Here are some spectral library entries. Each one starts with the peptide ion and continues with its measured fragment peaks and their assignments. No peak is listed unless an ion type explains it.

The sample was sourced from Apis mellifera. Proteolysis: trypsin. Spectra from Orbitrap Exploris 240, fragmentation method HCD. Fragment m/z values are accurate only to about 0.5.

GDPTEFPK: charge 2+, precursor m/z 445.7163
m=120.2 h=12 "immonium F"
m=129.2 h=28 "y1-18"
m=145.2 h=26 "a2"
m=147.2 h=27 "y1"
m=155.1 h=4 "b2-18"
m=173.2 h=32 "b2"
m=226.2 h=22 "y2-18"
m=244.2 h=100 "y2"
m=359.8 h=21 "y6^2"
m=391.3 h=25 "y3"
m=392.3 h=7 "y3 iso1"
m=502.4 h=7 "y4-18"
m=520.3 h=11 "y4"
m=521.3 h=5 "y4 iso1"
m=621.4 h=40 "y5"
m=622.4 h=14 "y5 iso1"
m=718.4 h=12 "y6"
m=719.5 h=7 "y6 iso1"
Confidence in the match: 99%

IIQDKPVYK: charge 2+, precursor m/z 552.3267
m=129.2 h=31 "y1-18"
m=136.2 h=14 "immonium Y"
m=147.2 h=24 "y1"
m=199.2 h=100 "a2"
m=227.2 h=19 "b2"
m=292.2 h=6 "y2-18"
m=310.3 h=28 "y2"
m=337.2 h=5 "b3-18"
m=409.3 h=4 "y3"
m=439.3 h=4 "y7^2"
m=495.9 h=8 "y8^2"
m=506.4 h=61 "y4"
m=507.3 h=12 "y4 iso1"
m=616.5 h=4 "y5-18"
m=634.5 h=23 "y5"
m=635.4 h=8 "y5 iso1"
m=731.5 h=7 "y6-18"
m=749.5 h=23 "y6"
m=750.5 h=9 "y6 iso1"
m=859.6 h=10 "y7-18"
m=860.6 h=27 "y7-17"
m=861.5 h=8 "y7-17 iso1"
m=877.6 h=33 "y7"
m=878.6 h=13 "y7 iso1"
m=990.7 h=8 "y8"
m=991.6 h=4 "y8 iso1"
Confidence in the match: 99%